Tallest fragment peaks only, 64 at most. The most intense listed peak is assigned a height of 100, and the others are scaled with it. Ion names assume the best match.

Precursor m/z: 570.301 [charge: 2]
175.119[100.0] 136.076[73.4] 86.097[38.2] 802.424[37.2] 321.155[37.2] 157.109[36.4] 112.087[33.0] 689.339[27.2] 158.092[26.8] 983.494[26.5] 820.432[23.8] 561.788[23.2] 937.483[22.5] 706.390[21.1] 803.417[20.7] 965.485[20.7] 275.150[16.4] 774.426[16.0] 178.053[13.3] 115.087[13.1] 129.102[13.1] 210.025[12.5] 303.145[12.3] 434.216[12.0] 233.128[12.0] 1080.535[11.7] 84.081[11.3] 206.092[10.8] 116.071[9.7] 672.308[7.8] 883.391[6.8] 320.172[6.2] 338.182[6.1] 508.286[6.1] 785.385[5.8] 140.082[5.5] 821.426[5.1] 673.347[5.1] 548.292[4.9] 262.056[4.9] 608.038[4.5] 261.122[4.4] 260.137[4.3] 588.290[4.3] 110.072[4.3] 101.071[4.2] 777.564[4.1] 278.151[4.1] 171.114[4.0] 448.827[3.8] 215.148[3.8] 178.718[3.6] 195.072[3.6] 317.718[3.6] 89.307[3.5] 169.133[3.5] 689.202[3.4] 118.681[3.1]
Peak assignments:
175.119 → y1
338.182 → y2
508.286 → y4
706.390 → y6
820.432 → y7
983.494 → y8
320.172 → b2
434.216 → b3
689.339 → b6
802.424 → b7
965.485 → b8
157.109 → y1-H2O
158.092 → y1-NH3
321.155 → y2-NH3
303.145 → b2-NH3
672.308 → b6-NH3
774.426 → a7
561.788 → p-NH3++
171.114 → int GL
86.097 → L/I immonium
112.087 → R-NH3 immonium
136.076 → Y immonium
Sequence: RYNPTGLYR
How sure: 99%
Mods: none | Formula: C51H78N16O14 | Monoisotopic mass: 1138.5883 Da | Bond coverage: 7 of 8 | From protein: Uncharacterized protein (LtaPh_2719700, A0A640KKQ5) | Taxon: Leishmania tarentolae | Stretches of unproven order: P4-T5

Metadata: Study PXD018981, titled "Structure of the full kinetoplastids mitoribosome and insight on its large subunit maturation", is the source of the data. The study's record names Leishmania tarentolae and Trypanosoma cruzi cruzi. The enzyme used for digestion was trypsin. Analysis was carried out on Q Exactive.